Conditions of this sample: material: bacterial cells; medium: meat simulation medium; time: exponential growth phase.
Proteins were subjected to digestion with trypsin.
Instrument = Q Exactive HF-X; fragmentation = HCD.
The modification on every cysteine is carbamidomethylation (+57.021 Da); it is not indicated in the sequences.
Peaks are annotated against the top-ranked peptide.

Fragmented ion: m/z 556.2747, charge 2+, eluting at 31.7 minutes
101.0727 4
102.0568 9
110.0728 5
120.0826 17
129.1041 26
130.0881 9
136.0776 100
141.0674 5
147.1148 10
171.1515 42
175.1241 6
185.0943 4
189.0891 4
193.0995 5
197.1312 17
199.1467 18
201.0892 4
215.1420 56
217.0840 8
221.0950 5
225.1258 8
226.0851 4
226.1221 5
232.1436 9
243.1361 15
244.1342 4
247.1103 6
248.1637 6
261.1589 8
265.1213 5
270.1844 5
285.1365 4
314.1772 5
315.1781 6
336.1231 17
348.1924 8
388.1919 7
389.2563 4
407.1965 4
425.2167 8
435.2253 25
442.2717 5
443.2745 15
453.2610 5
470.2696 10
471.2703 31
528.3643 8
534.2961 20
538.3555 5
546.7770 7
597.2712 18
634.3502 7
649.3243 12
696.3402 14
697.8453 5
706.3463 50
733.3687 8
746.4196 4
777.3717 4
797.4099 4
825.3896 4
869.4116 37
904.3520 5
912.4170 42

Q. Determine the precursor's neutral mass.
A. First m/z − 1.00728, then × 2: 1110.535 Da.

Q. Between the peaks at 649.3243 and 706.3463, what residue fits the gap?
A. The residue mass of glycine (G) is 57.0215, which matches the gap of 57.0220.

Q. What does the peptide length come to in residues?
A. 10 residues in total.

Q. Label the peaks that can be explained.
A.
147.1148 y_1 +K
261.1589 y_2 +N
348.1924 y_3 +S
435.2253 y_4 +S
534.2961 y_5 +V
649.3243 y_6 +D
706.3463 y_7 +G
869.4116 y_8 +Y
243.1361 b_2 +EL
129.1041 y_1-18
130.0881 y_1-17
244.1342 y_2-17
225.1258 b_2-18
388.1919 b_3-18
102.0568 a_1
215.1420 a_2
193.0995 internal YG-28
221.0950 internal YG
336.1231 internal YGD
136.0776 Imm-Y

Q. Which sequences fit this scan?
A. ELYGDVSSNK
Probability correct: 0.99

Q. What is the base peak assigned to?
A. Peak at m/z 136.0776, assigned Imm-Y: the immonium ion of tyrosine.

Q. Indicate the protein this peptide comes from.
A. endopeptidase La (RAK27_16835, A0AAW9K6K3, Carnobacterium maltaromaticum), residues 87 to 96.